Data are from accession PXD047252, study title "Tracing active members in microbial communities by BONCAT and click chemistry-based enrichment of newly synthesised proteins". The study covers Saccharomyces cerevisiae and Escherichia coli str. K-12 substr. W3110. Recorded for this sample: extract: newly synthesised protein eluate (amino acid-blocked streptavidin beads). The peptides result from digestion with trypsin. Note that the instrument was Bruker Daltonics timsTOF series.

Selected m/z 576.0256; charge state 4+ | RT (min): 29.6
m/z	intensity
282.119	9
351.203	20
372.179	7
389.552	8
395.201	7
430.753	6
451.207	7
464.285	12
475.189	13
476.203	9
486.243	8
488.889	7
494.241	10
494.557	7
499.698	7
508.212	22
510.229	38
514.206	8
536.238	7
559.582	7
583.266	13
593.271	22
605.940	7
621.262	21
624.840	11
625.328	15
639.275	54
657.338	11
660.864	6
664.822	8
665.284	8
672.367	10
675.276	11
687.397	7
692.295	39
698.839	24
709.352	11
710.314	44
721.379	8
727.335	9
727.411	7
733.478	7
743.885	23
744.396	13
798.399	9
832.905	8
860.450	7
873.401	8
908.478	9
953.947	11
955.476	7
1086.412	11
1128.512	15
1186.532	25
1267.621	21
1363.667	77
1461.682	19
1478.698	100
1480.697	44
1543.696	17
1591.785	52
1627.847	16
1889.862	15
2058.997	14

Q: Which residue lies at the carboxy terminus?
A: Lysine, written K.

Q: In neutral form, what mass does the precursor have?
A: Computed: 2300.073 Da. Method: (m/z − 1.00728) × 4.

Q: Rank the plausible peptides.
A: GHSIDEALDDYARHQELGFK
ID confidence: 0.98

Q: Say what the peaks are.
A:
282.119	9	b3
351.203	20	y3
372.179	7	?
389.552	8	?
395.201	7	b4
430.753	6	?
451.207	7	?
464.285	12	y4
475.189	13	?
476.203	9	?
486.243	8	?
488.889	7	?
494.241	10	?
494.557	7	?
499.698	7	?
508.212	22	?
510.229	38	b5
514.206	8	?
536.238	7	?
559.582	7	?
583.266	13	?
593.271	22	?
605.940	7	?
621.262	21	b6-18
624.840	11	?
625.328	15	?
639.275	54	b6
657.338	11	?
660.864	6	?
664.822	8	?
665.284	8	?
672.367	10	?
675.276	11	?
687.397	7	?
692.295	39	b7-18
698.839	24	?
709.352	11	?
710.314	44	b7
721.379	8	y6
727.335	9	?
727.411	7	?
733.478	7	?
743.885	23	?
744.396	13	?
798.399	9	?
832.905	8	?
860.450	7	?
873.401	8	?
908.478	9	?
953.947	11	y16^2
955.476	7	?
1086.412	11	?
1128.512	15	?
1186.532	25	?
1267.621	21	?
1363.667	77	y11
1461.682	19	y12-17
1478.698	100	y12
1480.697	44	?
1543.696	17	?
1591.785	52	y13
1627.847	16	?
1889.862	15	y16-17
2058.997	14	?

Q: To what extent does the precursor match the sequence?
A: By calculation the m/z is 576.0278, which means an error of -3.9 ppm.

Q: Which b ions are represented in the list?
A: b3, b4, b5, b6 and b7.

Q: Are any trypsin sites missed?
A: 1 (after R13).

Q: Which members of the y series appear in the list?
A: y3, y4, y6, y11, y12, y13 and y16.